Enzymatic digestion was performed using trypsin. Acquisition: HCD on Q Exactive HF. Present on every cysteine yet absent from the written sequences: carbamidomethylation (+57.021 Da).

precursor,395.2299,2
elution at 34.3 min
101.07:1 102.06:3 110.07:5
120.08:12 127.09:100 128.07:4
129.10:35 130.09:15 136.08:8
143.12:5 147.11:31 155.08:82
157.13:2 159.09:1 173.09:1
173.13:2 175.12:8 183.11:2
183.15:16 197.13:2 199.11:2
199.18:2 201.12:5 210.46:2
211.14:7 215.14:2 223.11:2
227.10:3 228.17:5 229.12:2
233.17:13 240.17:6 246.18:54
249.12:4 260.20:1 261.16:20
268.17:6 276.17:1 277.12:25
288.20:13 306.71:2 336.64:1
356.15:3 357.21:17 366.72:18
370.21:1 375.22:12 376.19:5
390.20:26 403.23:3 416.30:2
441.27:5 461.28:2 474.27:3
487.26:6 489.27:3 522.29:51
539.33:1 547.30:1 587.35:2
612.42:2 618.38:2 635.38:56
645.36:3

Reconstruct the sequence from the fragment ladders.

The precursor at m/z 395.2299 with charge 2+ has a neutral mass of 788.445 Da.

Stepping through the y ions from the C-terminus, beginning from water plus a proton (19.018):
y1 147.11: +128.09 = K
y2 246.18: +99.07 = V
y3 375.22: +129.04 = E
y4 522.29: +147.07 = F
y5 635.38: +113.09 = L/I
Spacing between the final y ion and MH+: 154.07 = maybe G + P; order not shown

The b series goes from the N-terminus, and its starting value is a proton (1.007):
b2 155.08: +154.07 = maybe G + P; order not shown
b3 268.17: +113.09 = L/I

What the steps support is <gap 154.07>LFEVK; they leave the rest open. I and L are not distinguished.

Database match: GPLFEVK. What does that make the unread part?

The gap of 154.07 is GP, calculated 154.074.
Total: 788.443 Da calculated, 788.445 Da from the precursor.

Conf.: confident
Peak assignments: Imm-E at 102.06, Imm-F at 120.08, a2 at 127.09, y1-H2O at 129.10, y1-NH3 at 130.09, y1 at 147.11, b2 at 155.08, internal PL-CO at 183.15, internal EV-CO at 201.12, internal PL at 211.14, y2-H2O at 228.17, internal EV at 229.12, internal LF-CO at 233.17, a3 at 240.17, y2 at 246.18, internal FE-CO at 249.12, internal LF at 261.16, b3 at 268.17, internal FE at 277.12, y3-H2O at 357.21, y6 2+ at 366.72, y3 at 375.22, internal FEV at 376.19, internal LFE at 390.20, internal PLFE at 487.26, internal LFEV at 489.27, y4 at 522.29, y5 at 635.38